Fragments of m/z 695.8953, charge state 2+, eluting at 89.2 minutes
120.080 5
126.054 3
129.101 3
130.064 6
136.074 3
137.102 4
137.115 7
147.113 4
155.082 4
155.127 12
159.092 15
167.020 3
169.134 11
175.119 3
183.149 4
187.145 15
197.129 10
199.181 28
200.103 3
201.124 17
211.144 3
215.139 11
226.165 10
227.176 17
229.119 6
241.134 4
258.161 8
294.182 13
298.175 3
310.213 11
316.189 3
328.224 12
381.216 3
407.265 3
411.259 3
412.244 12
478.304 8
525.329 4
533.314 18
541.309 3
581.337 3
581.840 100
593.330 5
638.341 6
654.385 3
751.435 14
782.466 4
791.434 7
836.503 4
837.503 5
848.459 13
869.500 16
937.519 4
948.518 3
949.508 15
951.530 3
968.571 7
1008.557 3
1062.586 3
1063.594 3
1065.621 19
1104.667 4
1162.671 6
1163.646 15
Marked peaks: 155.127 is y1 +K[+8.0142]; 226.165 is y2 +A; 412.244 is y3 +W; 525.329 is y4 +I; 782.466 is y7 +GSI; 869.500 is y8 +S; 968.571 is y9 +V; 1065.621 is y10 +P; 533.314 is y10 2+; 1162.671 is y11 +P; 581.840 is y11 2+; 229.119 is b2 +DL; 848.459 is b9-H2O; 201.124 is a2; 298.175 is a3; 169.134 is internal-PV-CO; 183.149 is internal-LP-CO; 197.129 is internal-PV; 199.181 is internal-II-CO; 211.144 is internal-LP; 227.176 is internal-II; 294.182 is internal-PPV; 381.216 is internal-PPVS; 407.265 is internal-LPPV; 159.092 is imm. W
Match: DLPPVSGSIIWAK[+8.0142] (high, 99%)
Modifications: a heavy SILAC label on K13 | Explained intensity: 61% | Bond coverage: 9 of 12 | Protein match: Cytoplasmic dynein 1 heavy chain 1 (DYNC1H1, Q14204) | Organism: Homo sapiens | Precursor neutral mass: 1389.776 Da

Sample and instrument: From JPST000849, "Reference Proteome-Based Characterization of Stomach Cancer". The material is from Homo sapiens. Experimental condition: strain: SNU-1; material: cells; health: stomach cancer; fraction: fraction 7. The protease used was trypsin. Instrument: Q Exactive, HCD.